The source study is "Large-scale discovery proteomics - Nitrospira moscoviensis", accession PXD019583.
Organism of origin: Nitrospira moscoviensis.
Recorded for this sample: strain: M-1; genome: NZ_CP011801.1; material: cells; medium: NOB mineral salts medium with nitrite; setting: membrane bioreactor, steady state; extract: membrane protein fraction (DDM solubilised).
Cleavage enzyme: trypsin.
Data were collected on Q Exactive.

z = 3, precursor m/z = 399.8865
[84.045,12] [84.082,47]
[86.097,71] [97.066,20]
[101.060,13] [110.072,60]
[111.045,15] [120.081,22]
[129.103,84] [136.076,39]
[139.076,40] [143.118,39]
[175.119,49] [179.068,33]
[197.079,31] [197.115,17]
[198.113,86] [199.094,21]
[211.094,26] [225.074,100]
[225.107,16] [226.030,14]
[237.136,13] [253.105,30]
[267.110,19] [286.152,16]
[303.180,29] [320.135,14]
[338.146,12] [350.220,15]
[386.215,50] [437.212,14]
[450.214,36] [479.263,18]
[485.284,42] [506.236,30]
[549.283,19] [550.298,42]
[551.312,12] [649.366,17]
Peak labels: y1 (175.119), y2 (303.180), y3 (450.214), y4 (549.283), b3 (350.220), b4 (479.263), b5 (550.298), b6 (649.366), y2-17 (286.152), y3-64 (386.215), y4-64 (485.284), internal HEA-18 (320.135), internal HEA (338.146), internal VHEA (437.212), immonium E-18 (84.045), immonium L/I (86.097), immonium H (110.072)
Candidate peptides: {"LVHEAVVM(ox)QR": 0.99}
Monoisotopic mass: 1196.6336 Da
Precursor mass error: +3.4 ppm
Explained intensity: 40%
Backbone bonds with an ion: 7 of 9
Taxon: Nitrospira moscoviensis
Specificity: one end was not made by the enzyme